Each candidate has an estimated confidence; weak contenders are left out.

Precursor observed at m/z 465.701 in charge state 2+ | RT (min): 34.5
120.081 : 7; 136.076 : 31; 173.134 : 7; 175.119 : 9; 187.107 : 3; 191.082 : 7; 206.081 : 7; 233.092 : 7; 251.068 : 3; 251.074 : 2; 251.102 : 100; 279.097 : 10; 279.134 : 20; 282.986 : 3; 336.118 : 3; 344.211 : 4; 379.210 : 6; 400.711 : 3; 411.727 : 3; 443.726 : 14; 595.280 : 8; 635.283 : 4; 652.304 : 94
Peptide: DYGESGFR (95%)
Molecular formula: C40H55N11O15
Share of listed intensity explained: 77%
Cleavages seen: 4 of 7
Cleavage: one end was not made by the enzyme
Residues the ladder does not order: D1-Y2, E4-S5, G6-F7
Labelled peaks: imm. F at 120.08 | imm. Y at 136.08 | y_1+ at 175.12 | a_2+ at 251.10 | b_2+ at 279.10 | b_3+ at 336.12 | y_3+ at 379.21 | y_5+ at 595.28 | y_6-NH3+ at 635.28 | y_6+ at 652.30

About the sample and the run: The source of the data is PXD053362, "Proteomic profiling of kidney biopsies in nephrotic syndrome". Organism: Homo sapiens. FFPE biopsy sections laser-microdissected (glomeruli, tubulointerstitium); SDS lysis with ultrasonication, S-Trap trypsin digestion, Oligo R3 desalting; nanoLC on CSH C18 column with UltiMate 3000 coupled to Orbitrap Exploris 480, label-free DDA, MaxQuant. Sample conditions: material: laser-microdissected kidney biopsy tissue (FFPE); clinical group: idiopathic nephrotic syndrome. Peptides were produced with trypsin as the protease. Spectra were recorded on Orbitrap Exploris 480 using HCD fragmentation.